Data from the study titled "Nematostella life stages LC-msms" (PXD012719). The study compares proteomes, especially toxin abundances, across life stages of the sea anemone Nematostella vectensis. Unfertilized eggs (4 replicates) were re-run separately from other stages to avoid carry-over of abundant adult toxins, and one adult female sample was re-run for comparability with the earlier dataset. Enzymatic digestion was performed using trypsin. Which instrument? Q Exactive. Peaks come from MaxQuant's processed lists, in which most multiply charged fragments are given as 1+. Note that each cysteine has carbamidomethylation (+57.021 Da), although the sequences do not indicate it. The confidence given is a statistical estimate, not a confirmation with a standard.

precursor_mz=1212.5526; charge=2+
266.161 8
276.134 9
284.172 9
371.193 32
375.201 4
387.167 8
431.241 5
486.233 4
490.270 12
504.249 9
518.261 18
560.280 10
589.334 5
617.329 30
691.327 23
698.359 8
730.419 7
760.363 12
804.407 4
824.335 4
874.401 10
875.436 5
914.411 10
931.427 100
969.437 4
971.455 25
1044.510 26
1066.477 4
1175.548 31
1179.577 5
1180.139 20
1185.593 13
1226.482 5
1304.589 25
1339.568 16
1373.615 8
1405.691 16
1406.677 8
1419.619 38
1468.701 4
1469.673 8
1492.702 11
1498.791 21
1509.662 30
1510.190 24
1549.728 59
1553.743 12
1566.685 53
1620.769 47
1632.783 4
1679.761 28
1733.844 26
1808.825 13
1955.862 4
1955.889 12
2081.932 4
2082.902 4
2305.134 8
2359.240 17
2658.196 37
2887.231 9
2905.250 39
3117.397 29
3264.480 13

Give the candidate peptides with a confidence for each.
DNISWEIFDEMIGNAEEFHK
Match confidence: 0.90

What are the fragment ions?
931.427: y8 | 1566.685: y13 | 1419.619: y12 | 1175.548: y10 | 1679.761: y14 | 1044.510: y9 | 1304.589: y11 | 1808.825: y15 | 760.363: y6 | 560.280: y4 | 874.401: y7 | 914.411: y8-NH3 | 284.172: y2 | 266.161: y2-H2O | 431.241: y3 | 2081.932: y17

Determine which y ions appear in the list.
y2, y3, y4, y6, y7, y8, y9, y10, y11, y12, y13, y14, y15 and y17.

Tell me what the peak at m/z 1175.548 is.
m/z 1175.548 is identified as y10, representing the last 10 residues (MIGNAEEFHK), charge 1+.

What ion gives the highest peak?
m/z 931.427 is identified as y8, representing the last 8 residues (GNAEEFHK), charge 1+.